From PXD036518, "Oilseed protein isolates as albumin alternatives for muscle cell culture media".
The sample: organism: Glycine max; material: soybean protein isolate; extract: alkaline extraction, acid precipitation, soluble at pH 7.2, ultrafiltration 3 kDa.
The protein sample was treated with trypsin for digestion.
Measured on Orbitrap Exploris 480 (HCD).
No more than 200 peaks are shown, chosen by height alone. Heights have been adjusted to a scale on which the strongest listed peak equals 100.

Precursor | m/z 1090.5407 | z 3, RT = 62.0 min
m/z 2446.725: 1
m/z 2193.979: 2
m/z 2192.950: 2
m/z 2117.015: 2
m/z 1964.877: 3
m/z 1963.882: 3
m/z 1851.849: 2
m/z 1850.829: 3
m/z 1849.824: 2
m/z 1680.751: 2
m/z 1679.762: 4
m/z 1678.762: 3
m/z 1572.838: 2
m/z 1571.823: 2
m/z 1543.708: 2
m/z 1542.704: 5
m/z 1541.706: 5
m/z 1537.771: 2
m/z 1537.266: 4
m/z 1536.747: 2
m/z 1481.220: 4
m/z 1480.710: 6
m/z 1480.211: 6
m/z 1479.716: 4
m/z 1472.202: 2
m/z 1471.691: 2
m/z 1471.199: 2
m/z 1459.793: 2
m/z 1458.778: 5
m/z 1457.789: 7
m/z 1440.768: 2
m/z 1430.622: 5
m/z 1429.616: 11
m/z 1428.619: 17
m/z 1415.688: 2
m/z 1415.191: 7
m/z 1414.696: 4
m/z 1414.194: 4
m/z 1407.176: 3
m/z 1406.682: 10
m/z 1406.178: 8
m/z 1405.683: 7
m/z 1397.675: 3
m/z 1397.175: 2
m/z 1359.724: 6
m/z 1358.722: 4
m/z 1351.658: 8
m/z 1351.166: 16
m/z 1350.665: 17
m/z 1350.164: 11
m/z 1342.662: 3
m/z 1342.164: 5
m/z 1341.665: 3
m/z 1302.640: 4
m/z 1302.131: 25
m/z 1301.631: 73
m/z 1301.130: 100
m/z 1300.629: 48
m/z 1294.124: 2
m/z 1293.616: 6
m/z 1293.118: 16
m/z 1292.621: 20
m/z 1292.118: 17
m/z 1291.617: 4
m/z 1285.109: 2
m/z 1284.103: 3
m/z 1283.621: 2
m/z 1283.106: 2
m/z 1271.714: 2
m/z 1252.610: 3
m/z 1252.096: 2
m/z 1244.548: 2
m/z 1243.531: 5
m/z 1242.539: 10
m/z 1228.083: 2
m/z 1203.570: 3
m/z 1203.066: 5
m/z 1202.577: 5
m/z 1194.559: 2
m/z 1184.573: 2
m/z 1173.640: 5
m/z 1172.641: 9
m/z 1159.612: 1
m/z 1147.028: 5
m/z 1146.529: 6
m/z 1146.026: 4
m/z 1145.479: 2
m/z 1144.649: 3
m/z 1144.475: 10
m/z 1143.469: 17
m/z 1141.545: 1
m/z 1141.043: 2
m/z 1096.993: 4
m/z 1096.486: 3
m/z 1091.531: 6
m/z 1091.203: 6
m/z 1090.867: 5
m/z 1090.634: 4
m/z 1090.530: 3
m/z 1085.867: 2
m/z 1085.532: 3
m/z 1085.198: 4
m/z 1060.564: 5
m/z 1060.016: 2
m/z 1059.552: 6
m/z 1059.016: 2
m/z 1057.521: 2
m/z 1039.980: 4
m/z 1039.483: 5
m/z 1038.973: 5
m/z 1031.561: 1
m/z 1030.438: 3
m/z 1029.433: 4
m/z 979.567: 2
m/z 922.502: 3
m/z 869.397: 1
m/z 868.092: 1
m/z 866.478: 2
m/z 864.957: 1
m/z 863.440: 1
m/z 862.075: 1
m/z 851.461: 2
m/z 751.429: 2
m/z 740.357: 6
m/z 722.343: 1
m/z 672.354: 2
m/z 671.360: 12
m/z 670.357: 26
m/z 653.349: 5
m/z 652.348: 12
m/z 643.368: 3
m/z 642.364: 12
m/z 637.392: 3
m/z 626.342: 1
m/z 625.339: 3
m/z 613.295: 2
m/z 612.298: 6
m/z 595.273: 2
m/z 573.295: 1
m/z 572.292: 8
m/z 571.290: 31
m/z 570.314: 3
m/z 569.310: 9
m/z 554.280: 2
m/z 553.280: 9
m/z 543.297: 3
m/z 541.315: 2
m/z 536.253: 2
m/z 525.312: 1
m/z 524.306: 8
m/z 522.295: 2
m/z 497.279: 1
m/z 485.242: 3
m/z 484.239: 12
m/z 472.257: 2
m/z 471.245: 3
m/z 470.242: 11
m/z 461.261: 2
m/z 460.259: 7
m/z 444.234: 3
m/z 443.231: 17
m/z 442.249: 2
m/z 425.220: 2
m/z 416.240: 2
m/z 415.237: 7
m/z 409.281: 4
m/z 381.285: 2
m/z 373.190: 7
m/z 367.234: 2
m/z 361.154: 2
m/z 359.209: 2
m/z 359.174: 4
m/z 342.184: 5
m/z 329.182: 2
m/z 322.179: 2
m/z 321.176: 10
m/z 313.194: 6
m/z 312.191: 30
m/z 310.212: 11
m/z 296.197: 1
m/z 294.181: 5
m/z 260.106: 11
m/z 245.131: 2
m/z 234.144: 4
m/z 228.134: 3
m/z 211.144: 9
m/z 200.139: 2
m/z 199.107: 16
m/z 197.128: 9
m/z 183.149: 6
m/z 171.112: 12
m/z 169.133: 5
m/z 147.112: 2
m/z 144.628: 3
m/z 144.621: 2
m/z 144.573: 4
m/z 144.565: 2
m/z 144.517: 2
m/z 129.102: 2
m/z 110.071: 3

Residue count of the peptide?
The peptide is 28 residues long.

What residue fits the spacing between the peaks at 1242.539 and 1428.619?
Difference 186.080, in line with tryptophan (W) (residue mass 186.079).

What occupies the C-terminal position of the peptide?
That is lysine (K).

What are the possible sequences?
TPLMQVPVLVDLNGNHLWVNC[Carbamidomethyl]EQQYSSK
Match probability: 0.99

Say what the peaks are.
m/z 110.07: Imm-H
m/z 129.10: y1-H2O
m/z 147.11: y1
m/z 169.13: internal-VP-CO
m/z 171.11: a2
m/z 183.15: internal-PL-CO
m/z 197.13: internal-VP
m/z 199.11: b2
m/z 200.14: internal-QV-CO
m/z 211.14: internal-PL
m/z 228.13: internal-QV
m/z 234.14: y2
m/z 245.13: internal-LM
m/z 260.11: internal-MQ
m/z 294.18: b3-H2O
m/z 296.20: internal-VPV
m/z 310.21: internal-PVL
m/z 312.19: b3
m/z 313.19: b3 isotope
m/z 321.18: y3
m/z 322.18: y3 isotope
m/z 342.18: internal-PLM
m/z 359.17: internal-MQV
m/z 373.19: internal-LMQ
m/z 409.28: internal-VPVL
m/z 415.24: a4
m/z 416.24: a4 isotope
m/z 425.22: b4-H2O
m/z 443.23: b4
m/z 444.23: b4 isotope
m/z 470.24: internal-PLMQ
m/z 471.25: internal-PLMQ isotope
m/z 472.26: internal-LMQV
m/z 484.24: y4
m/z 485.24: y4 isotope
m/z 524.31: internal-PVLVD
m/z 525.31: internal-PVLVD isotope
m/z 543.30: a5
m/z 553.28: b5-H2O
m/z 554.28: b5-H2O isotope
m/z 569.31: internal-PLMQV
m/z 570.31: internal-PLMQV isotope
m/z 571.29: b5
m/z 572.29: b5 isotope
m/z 573.30: b5 2nd isotope
m/z 595.27: y5-NH3
m/z 612.30: y5
m/z 613.30: y5 isotope
m/z 637.39: internal-PVLVDL
m/z 642.36: a6
m/z 643.37: a6 isotope
m/z 652.35: b6-H2O
m/z 653.35: b6-H2O isotope
m/z 670.36: b6
m/z 671.36: b6 isotope
m/z 722.34: y6-H2O
m/z 740.36: y6
m/z 864.96: b16²⁺
m/z 866.48: b8
m/z 869.40: y7
m/z 979.57: b9
m/z 1029.43: y8
m/z 1030.44: y8 isotope
m/z 1038.97: y17²⁺
m/z 1039.48: y17²⁺ isotope
m/z 1039.98: y17²⁺ 2nd isotope
m/z 1096.49: y18²⁺
m/z 1096.99: y18²⁺ isotope
m/z 1143.47: y9
m/z 1144.48: y9 isotope
m/z 1145.48: y9 2nd isotope
m/z 1146.03: y19²⁺
m/z 1146.53: y19²⁺ isotope
m/z 1147.03: y19²⁺ 2nd isotope
m/z 1202.58: y20²⁺
m/z 1242.54: y10
m/z 1243.53: y10 isotope
m/z 1252.10: y21²⁺
m/z 1291.62: y22-H2O²⁺
m/z 1292.12: y22-NH3²⁺
m/z 1292.62: y22-NH3²⁺ isotope
m/z 1293.12: y22-NH3²⁺ 2nd isotope
m/z 1293.62: y22-NH3²⁺ 3rd isotope
m/z 1300.63: y22²⁺
m/z 1301.13: y22²⁺ isotope
m/z 1301.63: y22²⁺ 2nd isotope
m/z 1302.13: y22²⁺ 3rd isotope
m/z 1350.16: y23²⁺
m/z 1350.67: y23²⁺ isotope
m/z 1351.17: y23²⁺ 2nd isotope
m/z 1351.66: y23²⁺ 3rd isotope
m/z 1405.68: y24-NH3²⁺
m/z 1406.18: y24-NH3²⁺ isotope
m/z 1406.68: y24-NH3²⁺ 2nd isotope
m/z 1407.18: y24-NH3²⁺ 3rd isotope
m/z 1414.19: y24²⁺
m/z 1414.70: y24²⁺ isotope
m/z 1415.19: y24²⁺ 2nd isotope
m/z 1415.69: y24²⁺ 3rd isotope
m/z 1428.62: y11
m/z 1429.62: y11 isotope
m/z 1430.62: y11 2nd isotope
m/z 1471.20: y25-NH3²⁺
m/z 1471.69: y25-NH3²⁺ isotope
m/z 1472.20: y25-NH3²⁺ 2nd isotope
m/z 1479.72: y25²⁺
m/z 1480.21: y25²⁺ isotope
m/z 1480.71: y25²⁺ 2nd isotope
m/z 1481.22: y25²⁺ 3rd isotope
m/z 1541.71: y12
m/z 1542.70: y12 isotope
m/z 1543.71: y12 2nd isotope
m/z 1678.76: y13
m/z 1679.76: y13 isotope
m/z 1849.82: y15
m/z 1850.83: y15 isotope
m/z 1963.88: y16
m/z 1964.88: y16 isotope

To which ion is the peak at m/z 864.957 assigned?
Ion b16²⁺ is the peak at m/z 864.957: the first 16 residues (TPLMQVPVLVDLNGNH), charge 2+.

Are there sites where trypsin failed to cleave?
Count: 0.

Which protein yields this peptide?
Basic 7S globulin (BG, P13917, Glycine max), residues 55 to 82.

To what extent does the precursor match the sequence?
-0.2 ppm, based on a calculated m/z of 1090.5409.